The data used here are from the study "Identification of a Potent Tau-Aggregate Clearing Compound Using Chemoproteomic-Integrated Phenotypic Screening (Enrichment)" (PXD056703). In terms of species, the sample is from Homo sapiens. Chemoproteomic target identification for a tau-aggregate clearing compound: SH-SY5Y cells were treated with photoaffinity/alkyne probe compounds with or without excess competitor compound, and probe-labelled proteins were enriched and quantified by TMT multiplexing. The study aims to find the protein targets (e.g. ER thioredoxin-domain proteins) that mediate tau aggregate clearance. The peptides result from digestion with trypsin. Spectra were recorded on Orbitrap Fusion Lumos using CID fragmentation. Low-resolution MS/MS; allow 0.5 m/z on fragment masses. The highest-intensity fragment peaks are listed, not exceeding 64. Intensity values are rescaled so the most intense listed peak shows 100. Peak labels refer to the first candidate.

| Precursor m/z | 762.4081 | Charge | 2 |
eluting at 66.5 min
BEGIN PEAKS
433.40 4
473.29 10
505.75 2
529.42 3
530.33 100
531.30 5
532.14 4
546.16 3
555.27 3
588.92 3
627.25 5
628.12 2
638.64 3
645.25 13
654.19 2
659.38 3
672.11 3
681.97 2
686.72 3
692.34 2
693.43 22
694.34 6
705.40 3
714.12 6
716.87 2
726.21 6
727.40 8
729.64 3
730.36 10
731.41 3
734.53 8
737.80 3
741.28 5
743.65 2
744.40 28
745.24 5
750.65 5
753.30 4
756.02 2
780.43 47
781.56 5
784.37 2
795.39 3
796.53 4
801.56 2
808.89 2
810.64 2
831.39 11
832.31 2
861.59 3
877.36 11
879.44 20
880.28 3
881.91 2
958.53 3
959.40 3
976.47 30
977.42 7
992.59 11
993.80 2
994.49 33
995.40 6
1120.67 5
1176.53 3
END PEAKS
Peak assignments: 433.40 (y2); 530.33 (y3); 693.43 (y4); 780.43 (y5); 879.44 (y6); 992.59 (y7); 1120.67 (y8); 645.25 (b6); 744.40 (b7); 831.39 (b8); 994.49 (b9); 861.59 (y6-18); 627.25 (b6-18); 727.40 (b7-17); 976.47 (b9-18); 531.30 (y3 M+1); 628.12 (b6-18 M+1); 694.34 (y4 M+1); 745.24 (b7 M+1); 781.56 (y5 M+1); 832.31 (b8 M+1); 880.28 (y6 M+1); 995.40 (b9 M+1)
Proposed peptides: {"TC[Carbamidomethyl]AAQLVSYPGK[TMT6plex]": "99%"}
PTMs: carbamidomethylation on C2 and a TMT 6/10/11-plex tag on K12
Elemental formula: C64[13C]4H111N16[15N]O20S
Precursor mass error: -0.0 ppm
Explained intensity: 71%
Bond coverage: 7 of 11
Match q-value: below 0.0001
Protein's organism: Homo sapiens
Neutral mass: 1522.802 Da
Residues the ladder does not order: T1-A4, G11-K12